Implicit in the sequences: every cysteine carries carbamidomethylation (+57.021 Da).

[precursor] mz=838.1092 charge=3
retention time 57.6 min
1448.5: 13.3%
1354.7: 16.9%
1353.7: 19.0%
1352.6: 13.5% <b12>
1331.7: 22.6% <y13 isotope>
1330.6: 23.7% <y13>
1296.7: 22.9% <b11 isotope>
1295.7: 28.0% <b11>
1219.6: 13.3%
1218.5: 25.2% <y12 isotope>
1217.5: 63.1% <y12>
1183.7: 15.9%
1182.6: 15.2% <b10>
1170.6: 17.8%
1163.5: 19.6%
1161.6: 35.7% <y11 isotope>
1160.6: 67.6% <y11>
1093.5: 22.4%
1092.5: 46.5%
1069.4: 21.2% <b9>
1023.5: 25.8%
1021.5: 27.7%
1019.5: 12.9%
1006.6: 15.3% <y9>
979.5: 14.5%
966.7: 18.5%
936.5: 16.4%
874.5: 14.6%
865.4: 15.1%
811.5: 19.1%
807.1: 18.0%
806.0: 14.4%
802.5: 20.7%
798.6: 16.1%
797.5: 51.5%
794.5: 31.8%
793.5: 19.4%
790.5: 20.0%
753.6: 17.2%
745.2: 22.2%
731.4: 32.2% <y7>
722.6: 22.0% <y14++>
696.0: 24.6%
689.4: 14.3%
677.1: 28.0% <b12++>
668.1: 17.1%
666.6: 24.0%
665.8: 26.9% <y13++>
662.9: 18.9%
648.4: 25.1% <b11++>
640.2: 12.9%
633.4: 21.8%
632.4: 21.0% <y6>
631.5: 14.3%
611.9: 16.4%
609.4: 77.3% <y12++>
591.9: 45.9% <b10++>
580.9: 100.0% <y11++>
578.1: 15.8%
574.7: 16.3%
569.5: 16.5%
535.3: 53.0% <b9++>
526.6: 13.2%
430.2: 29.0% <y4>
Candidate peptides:
1. RLLQQNMNAILGPGCDVTTALAR - 90%
Modifications: only the fixed ones | Monoisotopic mass: 2511.3050 Da | Backbone bonds with an ion: 8 of 22 | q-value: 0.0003 | Protein: Phosphotransferase (TCDM_04644, V5BQ43) | Protein positions: 431-453 | Neutral mass: 2511.306 Da | Residues whose order the peaks leave open: R1-A9, P13-G14, C15-D16, A20-R23

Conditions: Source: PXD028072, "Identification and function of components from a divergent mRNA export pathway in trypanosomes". Material from Trypanosoma cruzi Dm28c was analysed. Experimental condition: strain: Dm28c; treatment: pull-down bait TcSub2. Peptides were generated by digestion with trypsin. MS used: LTQ Orbitrap XL ETD. Low-resolution MS/MS; allow 0.5 m/z on fragment masses.